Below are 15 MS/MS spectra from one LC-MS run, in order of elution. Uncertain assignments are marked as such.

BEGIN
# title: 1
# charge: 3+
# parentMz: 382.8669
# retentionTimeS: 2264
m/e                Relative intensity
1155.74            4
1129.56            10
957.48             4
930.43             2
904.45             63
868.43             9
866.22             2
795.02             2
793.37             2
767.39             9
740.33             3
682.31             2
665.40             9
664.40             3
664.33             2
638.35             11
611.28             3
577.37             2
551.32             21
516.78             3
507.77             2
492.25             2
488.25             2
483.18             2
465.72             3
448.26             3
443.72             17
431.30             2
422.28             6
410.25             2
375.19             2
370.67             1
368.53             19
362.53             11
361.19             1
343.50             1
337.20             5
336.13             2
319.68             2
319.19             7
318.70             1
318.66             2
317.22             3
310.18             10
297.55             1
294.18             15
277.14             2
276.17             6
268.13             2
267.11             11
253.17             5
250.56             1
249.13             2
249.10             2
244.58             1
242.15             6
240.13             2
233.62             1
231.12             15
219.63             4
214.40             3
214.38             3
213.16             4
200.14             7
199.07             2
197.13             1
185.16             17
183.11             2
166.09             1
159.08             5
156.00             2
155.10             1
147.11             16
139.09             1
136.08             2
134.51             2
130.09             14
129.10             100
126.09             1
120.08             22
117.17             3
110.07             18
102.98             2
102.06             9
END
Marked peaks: 102.06 (imm E); 110.07 (imm H); 120.08 (imm F); 126.09 (imm K(ac)-NH3); 129.10 (y1-H2O); 130.09 (y1-NH3); 147.11 (y1); 242.15 (b2); 276.17 (y2-H2O); 294.18 (y2); 319.68 (y5++); 361.19 (b3-H2O); 375.19 (y6-H2O++); 422.28 (y3); 443.72 (y7-H2O++); 483.18 (HESE internal); 492.25 (SEKF internal); 551.32 (y4); 638.35 (y5); 767.39 (y6); 904.45 (y7)
Ranked matches: {"AK[+42.0106]HESEKFK as its M+1 isotope": 0.90}

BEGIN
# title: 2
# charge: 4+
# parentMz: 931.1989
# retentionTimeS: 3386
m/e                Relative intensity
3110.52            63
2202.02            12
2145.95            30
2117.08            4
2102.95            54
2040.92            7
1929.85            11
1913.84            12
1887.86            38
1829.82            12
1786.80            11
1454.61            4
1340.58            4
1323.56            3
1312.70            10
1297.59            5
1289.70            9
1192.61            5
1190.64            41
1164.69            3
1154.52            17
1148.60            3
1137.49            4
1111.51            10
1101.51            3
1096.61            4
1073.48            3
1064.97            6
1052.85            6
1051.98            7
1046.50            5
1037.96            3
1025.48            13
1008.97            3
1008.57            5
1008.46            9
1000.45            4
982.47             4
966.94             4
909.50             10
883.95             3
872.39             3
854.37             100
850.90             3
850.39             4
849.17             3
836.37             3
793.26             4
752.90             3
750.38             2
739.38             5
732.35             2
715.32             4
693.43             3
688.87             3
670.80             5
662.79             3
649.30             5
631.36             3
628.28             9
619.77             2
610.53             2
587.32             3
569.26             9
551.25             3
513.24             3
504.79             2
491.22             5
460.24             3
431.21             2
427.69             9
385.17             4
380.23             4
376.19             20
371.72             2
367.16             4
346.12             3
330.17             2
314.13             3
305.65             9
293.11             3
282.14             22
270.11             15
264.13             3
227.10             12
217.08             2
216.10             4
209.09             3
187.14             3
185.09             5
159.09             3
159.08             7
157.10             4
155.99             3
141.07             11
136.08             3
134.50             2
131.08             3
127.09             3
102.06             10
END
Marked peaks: 102.06 (imm E); 131.08 (a2); 141.07 (b2-H2O); 157.10 (PS-CO internal); 159.08 (b2); 159.09 (imm W); 185.09 (PS internal); 209.09 (EP-H2O internal); 216.10 (SQ internal); 217.08 (SE internal); 227.10 (EP internal); 264.13 (PPS-H2O internal); 270.11 (b3-H2O); 282.14 (PPS internal); 314.13 (SEP internal); 330.17 (LTD internal); 367.16 (b4-H2O); 376.19 (y4); 385.17 (b4); 427.69 (y8++); 431.21 (LMW internal); 491.22 (y5); 551.25 (b6-H2O); 569.26 (b6); 628.28 (y6); 649.30 (y11++); 850.39 (y15++); 854.37 (y8); 982.47 (y9); 1008.46 (y18++); 1051.98 (y19++); 1101.51 (y20++); 1111.51 (y10); 1297.59 (y11); 1786.80 (y16); 1887.86 (y17); 2102.95 (y19); 2202.02 (y20)
Ranked matches: {"ASEPPSPPGK[+42.0106]VTLTDVSQTSASLMWEKPEHDGGSR as its M+1 isotope": 0.90}

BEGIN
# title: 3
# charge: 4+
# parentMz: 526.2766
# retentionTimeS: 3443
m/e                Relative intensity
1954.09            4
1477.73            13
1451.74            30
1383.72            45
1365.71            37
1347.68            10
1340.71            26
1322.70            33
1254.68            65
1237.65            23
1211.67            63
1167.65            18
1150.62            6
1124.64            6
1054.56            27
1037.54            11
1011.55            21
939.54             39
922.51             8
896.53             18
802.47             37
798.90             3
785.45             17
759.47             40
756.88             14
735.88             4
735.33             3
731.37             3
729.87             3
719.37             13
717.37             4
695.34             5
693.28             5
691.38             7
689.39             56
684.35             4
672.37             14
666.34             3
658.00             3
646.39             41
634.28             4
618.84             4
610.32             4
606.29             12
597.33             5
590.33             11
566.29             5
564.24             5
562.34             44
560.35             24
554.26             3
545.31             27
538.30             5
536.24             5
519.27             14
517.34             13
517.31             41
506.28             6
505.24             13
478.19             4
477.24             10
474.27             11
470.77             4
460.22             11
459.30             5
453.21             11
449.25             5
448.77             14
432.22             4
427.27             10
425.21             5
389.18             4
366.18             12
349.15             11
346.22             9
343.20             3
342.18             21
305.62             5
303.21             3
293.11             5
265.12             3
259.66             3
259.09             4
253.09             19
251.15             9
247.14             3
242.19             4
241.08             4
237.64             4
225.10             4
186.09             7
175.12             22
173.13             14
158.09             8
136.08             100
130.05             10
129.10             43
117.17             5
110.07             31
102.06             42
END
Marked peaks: 102.06 (imm E); 110.07 (imm H); 136.08 (imm Y); 158.09 (y1-NH3); 175.12 (y1); 186.09 (NA internal); 225.10 (DH-CO internal); 241.08 (EE-H2O internal); 242.19 (b2); 251.15 (HL internal); 253.09 (DH internal); 259.09 (EE internal); 265.12 (YE-CO internal); 293.11 (YE internal); 346.22 (y2); 349.15 (NAY internal); 366.18 (LDH internal); 427.27 (b4); 453.21 (SLDH internal); 459.30 (y3); 477.24 (KNAY internal); 478.19 (NAYE internal); 519.27 (y8-NH3++); 560.35 (y4); 562.34 (a5); 590.33 (b5); 618.84 (y10-H2O++); 672.37 (y5-NH3); 689.39 (y5); 691.38 (a6); 719.37 (b6); 756.88 (y12++); 785.45 (y6-NH3); 802.47 (y6); 922.51 (y7-NH3); 939.54 (y7); 1037.54 (y8-NH3); 1054.56 (y8); 1150.62 (y9-NH3); 1167.65 (y9); 1237.65 (y10-NH3); 1254.68 (y10); 1365.71 (y11-H2O); 1383.72 (y11)
Ranked matches: {"IKNAYEESLDHLETLK[+43.0058]R": 0.85}

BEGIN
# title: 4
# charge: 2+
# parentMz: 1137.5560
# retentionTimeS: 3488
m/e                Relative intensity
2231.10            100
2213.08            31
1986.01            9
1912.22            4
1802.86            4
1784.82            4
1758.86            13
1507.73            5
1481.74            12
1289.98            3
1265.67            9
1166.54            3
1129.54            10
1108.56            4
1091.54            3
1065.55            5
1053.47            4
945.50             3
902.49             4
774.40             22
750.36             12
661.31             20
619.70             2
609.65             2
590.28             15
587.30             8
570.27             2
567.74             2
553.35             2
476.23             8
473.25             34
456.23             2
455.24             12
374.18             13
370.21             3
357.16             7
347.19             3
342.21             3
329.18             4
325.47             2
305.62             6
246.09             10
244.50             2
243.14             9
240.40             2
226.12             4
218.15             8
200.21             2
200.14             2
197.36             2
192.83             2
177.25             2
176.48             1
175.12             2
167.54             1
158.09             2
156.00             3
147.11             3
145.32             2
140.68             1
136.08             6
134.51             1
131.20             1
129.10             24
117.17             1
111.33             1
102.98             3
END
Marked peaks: 129.10 (y1-H2O); 136.08 (imm Y); 147.11 (y1); 200.14 (y2-H2O); 218.15 (y2); 243.14 (NK internal); 246.09 (b2); 329.18 (y3-H2O); 342.21 (NKV internal); 347.19 (y3); 357.16 (b3-NH3); 374.18 (b3); 455.24 (b4-H2O); 456.23 (b4-NH3); 473.25 (b4); 476.23 (y4); 570.27 (b5-NH3); 587.30 (b5); 590.28 (y5); 661.31 (y6); 750.36 (b6); 774.40 (y7); 1053.47 (b9); 1166.54 (b10)
Ranked matches: {"MNKVNYSESLYK[+42.0106]LANEEAK as its M+1 isotope": 0.99}

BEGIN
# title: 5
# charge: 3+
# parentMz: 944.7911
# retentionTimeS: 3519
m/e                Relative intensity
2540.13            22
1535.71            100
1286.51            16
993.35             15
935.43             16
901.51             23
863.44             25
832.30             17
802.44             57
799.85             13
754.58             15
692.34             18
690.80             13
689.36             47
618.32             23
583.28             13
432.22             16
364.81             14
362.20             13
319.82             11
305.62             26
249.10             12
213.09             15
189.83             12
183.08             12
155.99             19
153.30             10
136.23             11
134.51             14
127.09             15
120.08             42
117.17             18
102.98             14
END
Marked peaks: 120.08 (imm F); 213.09 (PD internal); 249.10 (b2-NH3); 362.20 (y3); 618.32 (y5); 689.36 (y6); 692.34 (b6); 802.44 (y7); 901.51 (y8); 1535.71 (y14)
Ranked matches: {"QHPDTIK[+42.0106]FTSVPDSM[+15.9949]GMVLAQQNTK as its M+1 isotope": 0.55, "QHPDTIK[+42.0106]FTSVPDSMGM[+15.9949]VLAQQNTK as its M+1 isotope": 0.25, "QHPDTIK[+42.0106]FTSVP[+15.9949]DSMGMVLAQQNTK as its M+1 isotope": 0.10}
Positional isomers that this scan does not fully resolve.

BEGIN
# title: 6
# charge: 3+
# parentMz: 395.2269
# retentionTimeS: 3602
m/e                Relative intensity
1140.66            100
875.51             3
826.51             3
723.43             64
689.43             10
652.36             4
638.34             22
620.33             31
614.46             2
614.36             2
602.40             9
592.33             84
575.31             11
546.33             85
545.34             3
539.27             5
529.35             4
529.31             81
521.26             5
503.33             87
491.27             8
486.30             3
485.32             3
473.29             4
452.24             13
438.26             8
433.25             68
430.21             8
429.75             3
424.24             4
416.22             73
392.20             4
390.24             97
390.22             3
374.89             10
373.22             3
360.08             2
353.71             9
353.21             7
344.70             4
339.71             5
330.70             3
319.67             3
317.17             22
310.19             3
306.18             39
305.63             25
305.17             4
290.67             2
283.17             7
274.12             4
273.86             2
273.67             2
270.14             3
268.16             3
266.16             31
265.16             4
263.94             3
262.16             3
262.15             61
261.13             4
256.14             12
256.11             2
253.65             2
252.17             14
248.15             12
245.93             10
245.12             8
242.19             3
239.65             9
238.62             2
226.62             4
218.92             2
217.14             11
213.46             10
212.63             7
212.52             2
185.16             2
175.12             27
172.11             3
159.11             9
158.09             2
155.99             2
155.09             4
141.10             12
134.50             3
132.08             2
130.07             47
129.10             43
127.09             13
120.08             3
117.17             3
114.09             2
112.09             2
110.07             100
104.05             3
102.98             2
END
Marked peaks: 110.07 (imm H); 112.09 (imm R-NH3); 158.09 (y1-NH3); 175.12 (y1); 226.62 (b3++); 245.12 (y2-NH3); 248.15 (b2-H2O); 261.13 (b4-H2O++); 262.15 (y2); 266.16 (b2); 270.14 (b4++); 319.67 (b5++); 424.24 (a3); 452.24 (b3); 521.26 (b4-H2O); 539.27 (b4); 545.34 (y4); 620.33 (b5-H2O); 638.34 (b5)
Ranked matches: {"HKWSVLK[+42.0106]SR as its M+1 isotope": 0.60}

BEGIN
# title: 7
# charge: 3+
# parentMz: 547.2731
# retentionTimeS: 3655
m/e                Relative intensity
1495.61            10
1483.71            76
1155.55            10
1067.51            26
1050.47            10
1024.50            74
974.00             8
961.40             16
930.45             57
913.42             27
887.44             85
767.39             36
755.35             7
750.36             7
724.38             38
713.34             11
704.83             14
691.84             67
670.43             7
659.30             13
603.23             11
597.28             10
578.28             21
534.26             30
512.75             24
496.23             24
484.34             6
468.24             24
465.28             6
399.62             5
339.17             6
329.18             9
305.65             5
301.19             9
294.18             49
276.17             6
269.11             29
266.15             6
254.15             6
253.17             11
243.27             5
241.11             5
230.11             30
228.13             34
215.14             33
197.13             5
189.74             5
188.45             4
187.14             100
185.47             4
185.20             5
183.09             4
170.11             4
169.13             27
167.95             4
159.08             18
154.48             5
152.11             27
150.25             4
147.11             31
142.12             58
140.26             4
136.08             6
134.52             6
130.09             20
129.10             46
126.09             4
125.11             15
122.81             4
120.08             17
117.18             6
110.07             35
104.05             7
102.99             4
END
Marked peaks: 104.05 (imm M); 110.07 (imm H); 120.08 (imm F); 129.10 (y1-H2O); 130.09 (y1-NH3); 136.08 (imm Y); 147.11 (y1); 187.14 (a2); 197.13 (b2-H2O); 215.14 (b2); 228.13 (GAV internal); 230.11 (TGA internal); 254.15 (b3-H2O); 276.17 (y2-H2O); 294.18 (y2); 329.18 (TGAV internal); 465.28 (y3); 534.26 (y8++); 704.83 (y12-NH3++); 713.34 (y12++); 750.36 (y6-NH3); 755.35 (y13-NH3++); 767.39 (y6); 913.42 (y7-NH3); 930.45 (b9); 1050.47 (y8-NH3); 1067.51 (y8)
Ranked matches: {"LTGAVMHYGNMK[+43.0058]FK": 0.90}

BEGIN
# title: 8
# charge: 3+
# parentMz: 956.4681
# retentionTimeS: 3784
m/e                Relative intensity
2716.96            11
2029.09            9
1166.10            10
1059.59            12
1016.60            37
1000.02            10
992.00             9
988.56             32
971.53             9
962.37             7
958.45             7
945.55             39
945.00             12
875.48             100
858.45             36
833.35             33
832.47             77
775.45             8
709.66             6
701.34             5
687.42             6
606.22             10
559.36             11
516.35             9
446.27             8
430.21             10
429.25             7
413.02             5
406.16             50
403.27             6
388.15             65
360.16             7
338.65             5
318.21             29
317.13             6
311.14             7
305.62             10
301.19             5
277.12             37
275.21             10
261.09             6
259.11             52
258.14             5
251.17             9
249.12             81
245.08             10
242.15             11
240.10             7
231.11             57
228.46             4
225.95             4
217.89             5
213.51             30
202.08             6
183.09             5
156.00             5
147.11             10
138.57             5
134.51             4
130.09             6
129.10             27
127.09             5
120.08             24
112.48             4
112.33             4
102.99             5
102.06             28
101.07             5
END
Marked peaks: 101.07 (imm Q); 102.06 (a1); 120.08 (imm F); 129.10 (y1-H2O); 130.09 (y1-NH3); 147.11 (y1); 202.08 (SN internal); 242.15 (LQ internal); 245.08 (ED internal); 249.12 (a2); 259.11 (b2-H2O); 261.09 (EM internal); 277.12 (b2); 301.19 (y2-NH3); 317.13 (GMQ internal); 318.21 (y2); 388.15 (b3-H2O); 406.16 (b3); 429.25 (y3-NH3); 430.21 (LGMQ internal); 446.27 (y3); 559.36 (y4); 606.22 (b5-H2O); 687.42 (y5); 833.35 (b7-H2O); 858.45 (y7-NH3); 875.48 (y7); 945.00 (y16++); 971.53 (y8-NH3); 988.56 (y8); 1000.02 (y17-H2O++); 1059.59 (y9); 1166.10 (y20++)
Ranked matches: {"EFEMSNLQSKIEDEQALGMQLQK[+43.0058]K": 0.90}

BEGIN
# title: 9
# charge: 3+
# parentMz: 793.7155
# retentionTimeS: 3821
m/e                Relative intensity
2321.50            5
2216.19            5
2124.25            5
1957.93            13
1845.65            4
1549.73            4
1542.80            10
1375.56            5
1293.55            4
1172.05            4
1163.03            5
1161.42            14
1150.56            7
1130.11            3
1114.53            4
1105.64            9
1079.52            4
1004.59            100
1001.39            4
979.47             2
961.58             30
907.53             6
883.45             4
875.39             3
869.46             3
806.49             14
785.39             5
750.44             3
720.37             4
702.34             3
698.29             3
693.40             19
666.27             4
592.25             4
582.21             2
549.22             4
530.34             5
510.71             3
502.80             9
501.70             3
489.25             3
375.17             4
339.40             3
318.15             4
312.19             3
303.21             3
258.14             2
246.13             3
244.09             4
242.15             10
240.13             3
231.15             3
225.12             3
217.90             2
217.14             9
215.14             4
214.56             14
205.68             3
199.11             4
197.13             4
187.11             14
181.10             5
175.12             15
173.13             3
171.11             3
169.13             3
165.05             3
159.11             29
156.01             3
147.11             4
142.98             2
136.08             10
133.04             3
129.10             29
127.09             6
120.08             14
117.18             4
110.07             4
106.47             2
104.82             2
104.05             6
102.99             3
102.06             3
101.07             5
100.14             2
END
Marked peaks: 102.06 (imm E); 104.05 (imm M); 110.07 (imm H); 133.04 (imm C(cam)); 136.08 (imm Y); 175.12 (y1); 312.19 (LTP internal); 375.17 (C[+57.0215]LT internal); 502.80 (y8++); 530.34 (y4); 693.40 (y5); 806.49 (y6); 907.53 (y7); 1001.39 (b8); 1004.59 (y8); 1105.64 (y9); 1161.42 (b9); 1375.56 (b11)
Ranked matches: {"KHNNC[+57.0215]M[+15.9949]AEC[+57.0215]LTPTIYAK[+43.0058]LR": 0.90}

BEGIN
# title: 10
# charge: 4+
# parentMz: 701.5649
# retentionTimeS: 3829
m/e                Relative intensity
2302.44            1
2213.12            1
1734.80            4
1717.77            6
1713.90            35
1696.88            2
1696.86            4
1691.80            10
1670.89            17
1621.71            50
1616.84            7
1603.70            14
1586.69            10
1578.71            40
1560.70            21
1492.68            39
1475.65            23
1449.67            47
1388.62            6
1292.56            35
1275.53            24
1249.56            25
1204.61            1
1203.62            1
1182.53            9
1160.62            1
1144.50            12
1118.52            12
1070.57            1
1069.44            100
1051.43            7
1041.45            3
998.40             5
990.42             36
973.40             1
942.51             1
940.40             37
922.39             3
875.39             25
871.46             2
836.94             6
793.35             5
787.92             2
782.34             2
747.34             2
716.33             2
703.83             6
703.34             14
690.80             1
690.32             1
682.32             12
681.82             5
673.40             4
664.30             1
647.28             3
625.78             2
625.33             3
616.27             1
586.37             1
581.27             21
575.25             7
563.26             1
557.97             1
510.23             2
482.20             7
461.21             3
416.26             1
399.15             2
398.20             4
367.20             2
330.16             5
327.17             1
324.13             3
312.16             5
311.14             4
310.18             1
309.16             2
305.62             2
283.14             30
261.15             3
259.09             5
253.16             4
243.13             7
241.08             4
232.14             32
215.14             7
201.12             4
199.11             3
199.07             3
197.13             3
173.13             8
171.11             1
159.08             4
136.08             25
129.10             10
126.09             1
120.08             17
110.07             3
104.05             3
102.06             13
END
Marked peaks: none made
Ranked matches: no peptide assigned

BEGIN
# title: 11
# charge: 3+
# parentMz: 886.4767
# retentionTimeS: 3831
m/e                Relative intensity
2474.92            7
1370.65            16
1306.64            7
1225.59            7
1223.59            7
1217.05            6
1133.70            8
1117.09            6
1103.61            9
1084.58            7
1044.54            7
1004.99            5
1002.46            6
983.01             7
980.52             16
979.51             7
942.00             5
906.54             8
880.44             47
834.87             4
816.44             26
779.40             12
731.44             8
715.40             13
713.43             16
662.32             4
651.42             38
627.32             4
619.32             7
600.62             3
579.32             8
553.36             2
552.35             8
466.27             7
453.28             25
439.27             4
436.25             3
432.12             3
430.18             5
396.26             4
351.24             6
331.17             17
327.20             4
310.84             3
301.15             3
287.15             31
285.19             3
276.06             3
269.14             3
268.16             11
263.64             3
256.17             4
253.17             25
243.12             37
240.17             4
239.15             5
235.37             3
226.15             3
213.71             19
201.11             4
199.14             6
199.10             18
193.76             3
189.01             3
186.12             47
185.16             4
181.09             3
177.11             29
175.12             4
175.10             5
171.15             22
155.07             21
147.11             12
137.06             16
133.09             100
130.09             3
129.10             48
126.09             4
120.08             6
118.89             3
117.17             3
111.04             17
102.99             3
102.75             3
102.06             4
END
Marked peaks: 102.06 (imm E); 120.08 (imm F); 126.09 (imm K(ac)-NH3); 129.10 (y1-H2O); 130.09 (y1-NH3); 147.11 (y1); 171.15 (a2); 199.14 (b2); 256.17 (b3); 268.16 (PGI internal); 285.19 (VGK internal); 396.26 (KPGI internal); 466.27 (PGIPT internal); 579.32 (y5); 651.42 (b7); 715.40 (y7-CH4SO); 731.44 (b8-NH3); 779.40 (y7); 816.44 (y8-CH4SO); 880.44 (y8); 906.54 (b10); 979.51 (y9); 980.52 (y9 M+1); 1223.59 (y11); 1370.65 (y12)
Ranked matches: {"VVGKPGIPTGPIK[+42.0106]FDEVTAEAM[+15.9949]TLK as its M+1 isotope": 0.90}

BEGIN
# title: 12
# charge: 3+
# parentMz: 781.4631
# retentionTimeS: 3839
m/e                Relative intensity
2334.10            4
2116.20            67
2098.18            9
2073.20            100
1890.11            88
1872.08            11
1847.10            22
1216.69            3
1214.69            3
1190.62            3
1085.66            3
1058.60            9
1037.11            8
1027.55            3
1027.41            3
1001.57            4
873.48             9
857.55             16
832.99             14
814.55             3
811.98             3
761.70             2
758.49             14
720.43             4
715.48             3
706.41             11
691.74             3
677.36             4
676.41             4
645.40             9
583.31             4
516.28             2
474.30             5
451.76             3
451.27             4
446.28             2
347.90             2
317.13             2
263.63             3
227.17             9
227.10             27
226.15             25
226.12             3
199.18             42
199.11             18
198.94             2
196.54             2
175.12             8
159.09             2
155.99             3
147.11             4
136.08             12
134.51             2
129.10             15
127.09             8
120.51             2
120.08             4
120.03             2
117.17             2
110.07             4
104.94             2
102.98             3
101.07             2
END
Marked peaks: 101.07 (imm Q); 175.12 (y1); 199.11 (PE-CO internal); 199.18 (a2); 226.12 (PQ internal); 226.15 (PK internal); 227.10 (PE internal); 227.17 (b2); 451.27 (PKPQ internal); 474.30 (y4); 583.31 (PKEEV internal); 645.40 (y5); 676.41 (PKPQPK internal); 677.36 (PEPKPQ internal); 720.43 (y12++); 758.49 (y6); 832.99 (y14++); 857.55 (y7); 1001.57 (y17-NH3++); 1058.60 (y18++); 1085.66 (y9); 1890.11 (y16); 2116.20 (y18)
Ranked matches: {"LLPEPKPQPKEEVVLK[+43.0058]SVLR": 0.90}

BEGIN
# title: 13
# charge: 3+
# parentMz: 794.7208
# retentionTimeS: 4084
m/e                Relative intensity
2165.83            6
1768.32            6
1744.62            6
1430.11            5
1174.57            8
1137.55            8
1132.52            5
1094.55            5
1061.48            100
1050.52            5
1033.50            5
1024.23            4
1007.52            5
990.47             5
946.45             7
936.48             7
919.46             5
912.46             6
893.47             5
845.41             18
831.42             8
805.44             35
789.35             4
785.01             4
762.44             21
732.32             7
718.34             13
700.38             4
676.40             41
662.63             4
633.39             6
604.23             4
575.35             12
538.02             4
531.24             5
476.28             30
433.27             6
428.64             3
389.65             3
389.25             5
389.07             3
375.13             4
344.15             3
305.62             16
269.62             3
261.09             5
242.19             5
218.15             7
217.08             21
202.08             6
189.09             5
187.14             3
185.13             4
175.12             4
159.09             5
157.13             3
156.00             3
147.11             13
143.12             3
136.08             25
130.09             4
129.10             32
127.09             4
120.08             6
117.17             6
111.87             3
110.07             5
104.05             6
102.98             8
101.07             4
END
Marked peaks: 104.05 (imm M); 129.10 (y1-H2O); 130.09 (y1-NH3); 147.11 (y1); 157.13 (LA-CO internal); 185.13 (LA internal); 189.09 (a2); 202.08 (SN internal); 217.08 (b2); 218.15 (y2); 242.19 (LK internal); 261.09 (ME internal); 344.15 (IDD internal); 375.13 (NME internal); 389.25 (y3); 476.28 (y4); 531.24 (b9++); 575.35 (y5); 676.40 (y6); 718.34 (b6); 805.44 (y7); 831.42 (b7); 919.46 (y8-NH3); 936.48 (y8); 946.45 (b8); 1033.50 (y9-NH3); 1050.52 (y9); 1061.48 (b9); 1137.55 (y10); 1174.57 (b10)
Ranked matches: {"SELKMEIDDLASNMETVSK[+43.0058]AK": 0.90}

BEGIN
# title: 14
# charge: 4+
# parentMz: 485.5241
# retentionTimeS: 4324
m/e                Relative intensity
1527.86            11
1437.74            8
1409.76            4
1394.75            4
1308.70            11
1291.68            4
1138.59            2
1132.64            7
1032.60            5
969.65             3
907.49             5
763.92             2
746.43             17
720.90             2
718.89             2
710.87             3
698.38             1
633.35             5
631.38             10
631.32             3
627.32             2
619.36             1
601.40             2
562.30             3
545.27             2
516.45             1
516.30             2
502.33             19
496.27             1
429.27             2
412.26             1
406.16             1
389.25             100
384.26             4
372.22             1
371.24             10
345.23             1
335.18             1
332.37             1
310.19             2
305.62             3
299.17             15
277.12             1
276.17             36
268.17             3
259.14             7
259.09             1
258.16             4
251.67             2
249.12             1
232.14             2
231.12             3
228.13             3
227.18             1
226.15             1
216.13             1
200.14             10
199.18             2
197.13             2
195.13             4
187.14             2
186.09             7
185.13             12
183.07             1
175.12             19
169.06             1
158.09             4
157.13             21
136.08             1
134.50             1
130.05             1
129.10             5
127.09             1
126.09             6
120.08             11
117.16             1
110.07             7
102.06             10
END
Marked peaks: 102.06 (imm E); 110.07 (imm H); 120.08 (imm F); 157.13 (a2); 158.09 (y1-NH3); 175.12 (y1); 185.13 (b2); 186.09 (AN internal); 195.13 (y3++); 199.18 (IL-CO internal); 200.14 (NL-CO internal); 226.15 (PK internal); 227.18 (IL internal); 228.13 (NL internal); 249.12 (FE-CO internal); 251.67 (y4++); 258.16 (y2-H2O); 259.09 (EE internal); 259.14 (y2-NH3); 276.17 (y2); 277.12 (FE internal); 299.17 (b3); 371.24 (y3-H2O); 372.22 (y3-NH3); 384.26 (a4); 389.25 (y3); 406.16 (FEE internal); 412.26 (b4); 502.33 (y4); 631.38 (y5); 710.87 (b12-NH3++); 720.90 (y11++); 907.49 (y7); 1032.60 (b9); 1132.64 (y9); 1291.68 (b11-NH3); 1308.70 (b11); 1409.76 (a12); 1437.74 (b12)
Ranked matches: {"LANLSK[+43.0058]HPKFEEILTR": 0.75, "LANLSKHPK[+43.0058]FEEILTR": 0.15}
Positional isomers that this scan does not fully resolve.

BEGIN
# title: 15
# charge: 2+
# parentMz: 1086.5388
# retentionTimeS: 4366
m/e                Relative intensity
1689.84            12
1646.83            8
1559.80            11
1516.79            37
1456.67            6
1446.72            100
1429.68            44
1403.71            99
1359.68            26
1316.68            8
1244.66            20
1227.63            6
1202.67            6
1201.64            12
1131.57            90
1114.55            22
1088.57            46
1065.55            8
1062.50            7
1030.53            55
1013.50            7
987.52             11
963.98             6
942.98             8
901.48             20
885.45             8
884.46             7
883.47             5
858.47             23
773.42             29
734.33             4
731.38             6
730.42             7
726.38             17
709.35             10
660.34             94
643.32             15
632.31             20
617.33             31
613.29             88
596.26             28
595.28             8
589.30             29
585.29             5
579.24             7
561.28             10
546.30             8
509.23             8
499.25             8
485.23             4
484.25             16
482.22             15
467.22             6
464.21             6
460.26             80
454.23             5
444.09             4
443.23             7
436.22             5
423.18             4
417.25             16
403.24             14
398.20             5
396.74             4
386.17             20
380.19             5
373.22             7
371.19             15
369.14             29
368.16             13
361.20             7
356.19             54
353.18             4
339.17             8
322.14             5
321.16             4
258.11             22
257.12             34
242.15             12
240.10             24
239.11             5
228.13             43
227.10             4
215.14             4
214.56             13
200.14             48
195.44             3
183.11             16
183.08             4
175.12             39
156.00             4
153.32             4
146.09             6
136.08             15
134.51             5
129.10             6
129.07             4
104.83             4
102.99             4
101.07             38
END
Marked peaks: 101.07 (imm Q); 175.12 (y1); 200.14 (a2); 215.14 (LT internal); 228.13 (b2); 240.10 (QE-H2O internal); 242.15 (LQ internal); 257.12 (QQ internal); 258.11 (QE internal); 339.17 (b3-NH3); 353.18 (QEI-H2O internal); 356.19 (b3); 368.16 (QQE-H2O internal); 371.19 (QEI internal); 386.17 (QQE internal); 403.24 (y3); 443.23 (y4-NH3); 460.26 (y4); 467.22 (b4-NH3); 484.25 (b4); 499.25 (LQQE internal); 589.30 (y5); 595.28 (b5-H2O); 596.26 (b5-NH3); 613.29 (b5); 643.32 (y6-NH3); 660.34 (y6); 709.35 (b6-NH3); 726.38 (b6); 773.42 (y7); 883.47 (y8-H2O); 884.46 (y8-NH3); 901.48 (y8); 963.98 (y17-H2O++); 1013.50 (y9-NH3); 1030.53 (y9); 1114.55 (y10-NH3); 1131.57 (y10); 1227.63 (y11-NH3); 1244.66 (y11); 1359.68 (y12); 1429.68 (y13-NH3); 1446.72 (y13); 1559.80 (y14)
Ranked matches: {"NLQQEISDLTEQIAEGGK[+43.0058]R": 0.90}

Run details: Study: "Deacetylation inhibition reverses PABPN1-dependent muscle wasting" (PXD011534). This sample is of Mus musculus origin. The sample: genotype: PABPN1 knockdown (shRNA); extract: acetyl-lysine peptide enrichment. The enzyme used for digestion was trypsin. Note that the instrument was Q Exactive.